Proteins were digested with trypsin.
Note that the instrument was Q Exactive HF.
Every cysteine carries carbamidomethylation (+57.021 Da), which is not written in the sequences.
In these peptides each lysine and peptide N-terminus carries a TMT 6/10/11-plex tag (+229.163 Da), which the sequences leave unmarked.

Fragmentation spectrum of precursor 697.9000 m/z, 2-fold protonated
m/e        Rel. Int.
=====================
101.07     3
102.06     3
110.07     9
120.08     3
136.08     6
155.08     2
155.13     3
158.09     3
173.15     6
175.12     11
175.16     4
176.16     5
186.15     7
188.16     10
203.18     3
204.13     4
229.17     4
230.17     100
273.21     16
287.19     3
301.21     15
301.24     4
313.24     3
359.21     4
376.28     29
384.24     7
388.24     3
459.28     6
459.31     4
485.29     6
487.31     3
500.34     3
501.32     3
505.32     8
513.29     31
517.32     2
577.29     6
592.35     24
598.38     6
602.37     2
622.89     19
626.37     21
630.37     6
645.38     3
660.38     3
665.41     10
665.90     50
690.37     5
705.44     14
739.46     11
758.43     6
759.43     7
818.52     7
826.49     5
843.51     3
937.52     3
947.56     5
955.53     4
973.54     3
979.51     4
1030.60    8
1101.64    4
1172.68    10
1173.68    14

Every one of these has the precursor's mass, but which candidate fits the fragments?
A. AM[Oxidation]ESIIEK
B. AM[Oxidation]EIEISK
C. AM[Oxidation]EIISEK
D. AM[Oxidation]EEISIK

AM[Oxidation]EIISEK, labeled C. b and y ions matched in the spectrum: 6 for A, 7 for B, 9 for C and 5 for D.

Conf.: very likely, 90%
Ions assigned: imm(E) (102.06) | whole tag (230.17) | a1 (273.21) | b1 (301.21) | y1 (376.28) | b2-CH4SO (384.24) | y2-H2O (487.31) | y2 (505.32) | b3-CH4SO (513.29) | b3 (577.29) | y3 (592.35) | b4-CH4SO (626.37) | p-CH4SO++ (665.90) | b4 (690.37) | y4 (705.44) | b5-CH4SO (739.46) | y5 (818.52) | b6-CH4SO (826.49) | y6 (947.56) | b7-CH4SO (955.53) | y7-CH4SO (1030.60)